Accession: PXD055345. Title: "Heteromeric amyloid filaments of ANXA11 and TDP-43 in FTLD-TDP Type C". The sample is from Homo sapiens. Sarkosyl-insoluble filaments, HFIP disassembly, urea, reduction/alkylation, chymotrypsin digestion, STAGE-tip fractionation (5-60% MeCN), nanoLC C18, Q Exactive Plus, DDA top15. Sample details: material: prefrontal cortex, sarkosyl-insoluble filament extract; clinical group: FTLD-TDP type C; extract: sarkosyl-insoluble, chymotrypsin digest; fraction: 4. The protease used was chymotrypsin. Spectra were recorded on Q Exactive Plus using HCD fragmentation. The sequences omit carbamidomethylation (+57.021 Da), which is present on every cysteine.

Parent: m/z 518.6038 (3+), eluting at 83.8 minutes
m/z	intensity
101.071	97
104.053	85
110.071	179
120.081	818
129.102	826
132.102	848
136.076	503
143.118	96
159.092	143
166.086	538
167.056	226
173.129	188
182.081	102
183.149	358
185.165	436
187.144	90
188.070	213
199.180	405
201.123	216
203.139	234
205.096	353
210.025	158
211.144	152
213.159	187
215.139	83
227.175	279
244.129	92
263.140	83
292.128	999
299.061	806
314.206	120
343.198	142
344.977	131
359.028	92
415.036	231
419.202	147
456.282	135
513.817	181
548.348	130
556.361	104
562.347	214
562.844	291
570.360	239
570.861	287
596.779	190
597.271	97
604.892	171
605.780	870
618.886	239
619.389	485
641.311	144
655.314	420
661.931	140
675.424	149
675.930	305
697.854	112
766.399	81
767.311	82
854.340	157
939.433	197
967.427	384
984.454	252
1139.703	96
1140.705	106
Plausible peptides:
#1 RFDCSTSIKDVIL (prob. 99%)
Modifications: only the fixed ones | Formula: C67H112N18O22S | Monoisotopic mass: 1552.7919 Da | Backbone bonds with an ion: 7 of 12 | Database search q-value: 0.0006 | Protein's organism: Homo sapiens
Fragment annotation:
101.071	97	?
104.053	85	?
110.071	179	?
120.081	818	imm F
129.102	826	?
132.102	848	y1
136.076	503	?
143.118	96	?
159.092	143	?
166.086	538	?
167.056	226	?
173.129	188	?
182.081	102	?
183.149	358	?
185.165	436	?
187.144	90	?
188.070	213	?
199.180	405	?
201.123	216	?
203.139	234	?
205.096	353	?
210.025	158	?
211.144	152	?
213.159	187	?
215.139	83	?
227.175	279	y2-H2O
244.129	92	?
263.140	83	?
292.128	999	?
299.061	806	?
314.206	120	?
343.198	142	internal KDV
344.977	131	?
359.028	92	?
415.036	231	?
419.202	147	b3
456.282	135	internal IKDV
513.817	181	?
548.348	130	?
556.361	104	?
562.347	214	?
562.844	291	?
570.360	239	?
570.861	287	?
596.779	190	b10-H2O 2+
597.271	97	b10-NH3 2+
604.892	171	?
605.780	870	b10 2+
618.886	239	?
619.389	485	?
641.311	144	?
655.314	420	b11 2+
661.931	140	?
675.424	149	?
675.930	305	?
697.854	112	?
766.399	81	?
767.311	82	b6
854.340	157	b7
939.433	197	a8
967.427	384	b8
984.454	252	?
1139.703	96	?
1140.705	106	?